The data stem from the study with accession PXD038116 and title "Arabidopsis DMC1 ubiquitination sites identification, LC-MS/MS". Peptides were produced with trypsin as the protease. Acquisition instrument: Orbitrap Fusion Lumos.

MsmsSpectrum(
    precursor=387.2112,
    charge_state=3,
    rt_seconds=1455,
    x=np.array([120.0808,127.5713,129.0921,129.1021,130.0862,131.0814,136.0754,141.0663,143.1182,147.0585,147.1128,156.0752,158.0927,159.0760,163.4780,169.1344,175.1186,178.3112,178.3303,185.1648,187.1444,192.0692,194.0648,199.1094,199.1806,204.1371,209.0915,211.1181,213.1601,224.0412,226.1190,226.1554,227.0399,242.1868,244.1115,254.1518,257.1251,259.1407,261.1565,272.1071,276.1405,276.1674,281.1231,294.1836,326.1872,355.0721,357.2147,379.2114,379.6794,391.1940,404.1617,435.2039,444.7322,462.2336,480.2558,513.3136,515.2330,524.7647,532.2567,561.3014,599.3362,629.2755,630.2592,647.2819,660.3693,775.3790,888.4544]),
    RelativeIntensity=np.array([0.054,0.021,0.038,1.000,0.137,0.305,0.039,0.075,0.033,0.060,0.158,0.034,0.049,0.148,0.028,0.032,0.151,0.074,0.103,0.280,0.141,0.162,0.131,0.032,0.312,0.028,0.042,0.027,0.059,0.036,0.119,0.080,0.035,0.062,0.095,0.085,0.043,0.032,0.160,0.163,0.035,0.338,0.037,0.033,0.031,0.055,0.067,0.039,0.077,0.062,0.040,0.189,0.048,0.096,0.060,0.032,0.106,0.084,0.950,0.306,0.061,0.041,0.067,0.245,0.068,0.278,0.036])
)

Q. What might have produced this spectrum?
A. {"GTLIKDPC[Propionamide]NK": "99%"}

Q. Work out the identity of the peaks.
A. {"y1+ +K": 147.1128, "y2+ +N": 261.1565, "y2++": 131.0814, "y3+ +C[Propionamide]": 435.2039, "y4+ +P": 532.2567, "y5+ +D": 647.2819, "y6+ +K": 775.3790, "y7+ +I": 888.4544, "y7++": 444.7322, "b2+ +GT": 159.0760, "y1-H2O+": 129.1021, "y1-NH3+": 130.0862, "y4-NH3+": 515.2330, "y5-H2O+": 629.2755, "y5-NH3+": 630.2592, "y6-NH3++": 379.6794, "b2-H2O+": 141.0663, "b3-H2O+": 254.1518, "internal-IKD": 357.2147}